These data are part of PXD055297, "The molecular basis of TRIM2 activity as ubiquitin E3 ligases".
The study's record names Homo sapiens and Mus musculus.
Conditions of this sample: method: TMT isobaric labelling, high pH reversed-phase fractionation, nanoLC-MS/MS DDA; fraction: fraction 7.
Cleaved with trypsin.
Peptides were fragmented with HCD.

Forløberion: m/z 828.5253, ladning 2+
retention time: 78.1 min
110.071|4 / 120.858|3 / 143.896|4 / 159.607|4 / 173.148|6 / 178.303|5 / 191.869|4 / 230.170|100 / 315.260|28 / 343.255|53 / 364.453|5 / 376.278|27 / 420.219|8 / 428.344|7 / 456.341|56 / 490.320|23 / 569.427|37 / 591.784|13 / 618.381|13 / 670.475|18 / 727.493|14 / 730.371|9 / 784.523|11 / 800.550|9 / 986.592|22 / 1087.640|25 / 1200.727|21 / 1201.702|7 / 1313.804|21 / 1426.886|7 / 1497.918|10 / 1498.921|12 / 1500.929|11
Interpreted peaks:
376.28: y1
490.32: y2
618.38: y3
986.59: y7
1087.64: y8
1200.73: y9
1313.80: y10
343.26: b1
456.34: b2
569.43: b3
670.48: b4
727.49: b5
315.26: a1
428.34: a2
230.17: whole tag
Interpretation: [+229.1629]-ILLTGTPLQNK[+229.1629]
Probability: 50%
Competing matches: [+229.1629]-LLLTGTPLQNK[+229.1629] (confidence 50%)
Neutral mass: 1655.036 Da